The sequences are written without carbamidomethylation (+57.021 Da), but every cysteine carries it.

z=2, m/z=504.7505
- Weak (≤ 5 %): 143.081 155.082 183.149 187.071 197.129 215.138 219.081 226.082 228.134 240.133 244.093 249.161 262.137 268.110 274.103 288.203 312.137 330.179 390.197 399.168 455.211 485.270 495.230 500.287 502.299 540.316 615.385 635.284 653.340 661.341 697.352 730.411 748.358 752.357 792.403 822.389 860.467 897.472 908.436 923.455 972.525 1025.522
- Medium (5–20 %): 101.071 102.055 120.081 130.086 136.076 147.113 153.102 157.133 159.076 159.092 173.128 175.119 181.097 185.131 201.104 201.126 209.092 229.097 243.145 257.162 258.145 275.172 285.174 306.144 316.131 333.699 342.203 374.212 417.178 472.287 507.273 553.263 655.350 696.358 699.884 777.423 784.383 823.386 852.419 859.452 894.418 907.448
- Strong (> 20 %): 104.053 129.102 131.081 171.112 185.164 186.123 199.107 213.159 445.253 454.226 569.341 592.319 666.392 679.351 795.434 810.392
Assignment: TPMSFAGAAR
Probability: 99%
Other possibilities: none found
Modified residues: none | Precursor error: +0.6 ppm | Bonds covered: 7 of 9 | Protein match: Uncharacterized protein (RL1150, Q1MK61) | Position in protein: 172-181 | Organism: Rhizobium johnstonii | Measured neutral mass: 1007.486 Da | Residues the ladder does not order: G7-A9
Ions assigned: 175.119 (y1), 374.212 (y4), 445.253 (y5), 592.319 (y6), 679.351 (y7), 810.392 (y8), 907.448 (y9), 454.226 (y9++), 199.107 (b2), 417.178 (b4), 635.284 (b6), 661.341 (y7-H2O), 181.097 (b2-H2O), 312.137 (b3-H2O), 399.168 (b4-H2O), 171.112 (a2), 306.144 (int(SFA)), 316.131 (int(PMS)), 104.053 (imm M), 120.081 (imm F)

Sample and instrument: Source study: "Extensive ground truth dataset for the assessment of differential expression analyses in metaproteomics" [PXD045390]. The peptides come from proteins digested with trypsin. Fragmentation was carried out by HCD, with Orbitrap Exploris 480 as the instrument.